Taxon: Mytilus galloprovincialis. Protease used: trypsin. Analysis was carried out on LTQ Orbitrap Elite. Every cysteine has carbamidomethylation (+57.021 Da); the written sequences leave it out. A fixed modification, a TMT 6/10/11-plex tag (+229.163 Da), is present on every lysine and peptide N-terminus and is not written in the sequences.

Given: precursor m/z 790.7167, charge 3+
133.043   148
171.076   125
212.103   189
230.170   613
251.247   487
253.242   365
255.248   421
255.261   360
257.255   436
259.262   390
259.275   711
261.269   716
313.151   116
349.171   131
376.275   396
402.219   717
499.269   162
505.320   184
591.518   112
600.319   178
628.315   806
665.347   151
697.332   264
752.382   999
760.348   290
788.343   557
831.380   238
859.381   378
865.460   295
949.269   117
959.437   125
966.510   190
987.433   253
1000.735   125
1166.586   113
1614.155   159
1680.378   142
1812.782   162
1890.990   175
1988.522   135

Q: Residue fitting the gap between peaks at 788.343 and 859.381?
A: Observed 71.038, residue mass 71.037, matched to alanine (A).

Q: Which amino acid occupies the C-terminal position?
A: K, that is, lysine.

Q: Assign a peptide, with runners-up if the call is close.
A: GDPECAQTSTQTISCEK (99%)

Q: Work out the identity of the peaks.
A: y4 752.382, b4 628.315, b2 402.219, tag ion 230.170, b5 788.343, y1 376.275, b6 859.381, y5 865.460, a5 760.348, b7 987.433, a6 831.380, y6 966.510, y2 505.320, a4 600.319, b3 499.269, y3 665.347, imm C(cam) 133.043